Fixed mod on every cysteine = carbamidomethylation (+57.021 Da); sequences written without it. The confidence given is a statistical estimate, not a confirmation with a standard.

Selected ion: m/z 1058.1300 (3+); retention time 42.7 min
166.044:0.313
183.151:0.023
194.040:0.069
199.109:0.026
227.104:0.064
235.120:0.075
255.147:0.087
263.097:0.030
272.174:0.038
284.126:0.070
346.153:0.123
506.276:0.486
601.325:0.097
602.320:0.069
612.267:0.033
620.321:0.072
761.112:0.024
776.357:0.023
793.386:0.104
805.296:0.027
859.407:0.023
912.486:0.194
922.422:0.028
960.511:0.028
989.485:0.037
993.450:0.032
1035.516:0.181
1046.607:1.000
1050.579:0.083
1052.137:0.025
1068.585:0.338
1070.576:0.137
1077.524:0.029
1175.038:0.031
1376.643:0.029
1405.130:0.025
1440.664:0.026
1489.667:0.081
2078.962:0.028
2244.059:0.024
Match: HPEGVN(+0.98)DQMEERPICTQDLEATDSFPR [0.30]; alternatively HPEGVNDQMEERPICTQ(+0.98)DLEATDSFPR [0.25]; alternatively HPEGVNDQ(+0.98)MEERPICTQDLEATDSFPR [0.25]; alternatively HPEGVNDQMEERPICTQDLEATDSFPR at M+1 [0.05]
Precursor neutral mass: 3171.368 Da
Fragment ions under the best match: 235.120 [b2], 255.147 [y2-NH3], 272.174 [y2], 284.126 [internal PEG], 346.153 [b3-H2O], 506.276 [y4], 776.357 [y7-NH3], 793.386 [y7], 922.422 [y8], 1035.516 [y9], 1052.137 [prec-H2O 3+], 1405.130 [y24 2+]

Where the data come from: The origin of the sample is Homo sapiens. Digest: trypsin. The spectra were recorded with HCD fragmentation.